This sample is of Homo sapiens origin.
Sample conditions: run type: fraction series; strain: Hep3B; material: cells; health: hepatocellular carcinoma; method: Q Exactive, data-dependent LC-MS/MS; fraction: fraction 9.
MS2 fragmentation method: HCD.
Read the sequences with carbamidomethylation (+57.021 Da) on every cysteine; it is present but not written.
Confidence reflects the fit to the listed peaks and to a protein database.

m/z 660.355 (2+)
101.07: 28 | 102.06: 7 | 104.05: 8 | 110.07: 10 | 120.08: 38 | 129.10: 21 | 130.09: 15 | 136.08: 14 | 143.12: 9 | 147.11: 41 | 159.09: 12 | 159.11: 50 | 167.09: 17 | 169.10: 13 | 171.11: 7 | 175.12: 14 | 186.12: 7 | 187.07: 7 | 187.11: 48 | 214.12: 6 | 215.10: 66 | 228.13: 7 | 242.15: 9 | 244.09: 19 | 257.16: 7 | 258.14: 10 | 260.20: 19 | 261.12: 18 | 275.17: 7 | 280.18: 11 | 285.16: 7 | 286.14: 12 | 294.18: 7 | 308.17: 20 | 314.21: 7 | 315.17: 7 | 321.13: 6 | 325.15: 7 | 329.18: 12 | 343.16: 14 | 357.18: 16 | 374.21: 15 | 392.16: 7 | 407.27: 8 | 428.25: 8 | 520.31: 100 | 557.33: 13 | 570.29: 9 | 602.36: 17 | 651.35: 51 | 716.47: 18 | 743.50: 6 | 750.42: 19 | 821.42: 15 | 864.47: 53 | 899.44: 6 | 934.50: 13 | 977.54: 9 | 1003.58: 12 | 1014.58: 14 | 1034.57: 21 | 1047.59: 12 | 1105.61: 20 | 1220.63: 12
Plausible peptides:
#1 VDAGLNVMPYIK 0.99
PTMs: none; Formula: C60H98N14O17S; Calculated mass: 1318.6955 Da; Intensity explained: 64%; From protein: Cytoplasmic aconitate hydratase (ACO1, P21399); Order not shown by the fragments: P9-Y10
Annotated peaks: 147.11: y1 | 260.20: y2 | 520.31: y4 | 651.35: y5 | 750.42: y6 | 864.47: y7 | 977.54: y8 | 1034.57: y9 | 1105.61: y10 | 1220.63: y11 | 215.10: b2 | 286.14: b3 | 343.16: b4 | 570.29: b6 | 129.10: y1-H2O | 130.09: y1-NH3 | 325.15: b4-H2O | 187.11: a2 | 258.14: a3 | 315.17: a4 | 143.12: int GL-CO | 171.11: int GL | 186.12: int NV-CO | 187.07: int DA | 214.12: int NV | 228.13: int LN | 242.15: int AGL | 244.09: int DAG | 261.12: int PY | 285.16: int GLN | 357.18: int DAGL | 374.21: int PYI | 392.16: int MPY | 104.05: M immonium | 136.08: Y immonium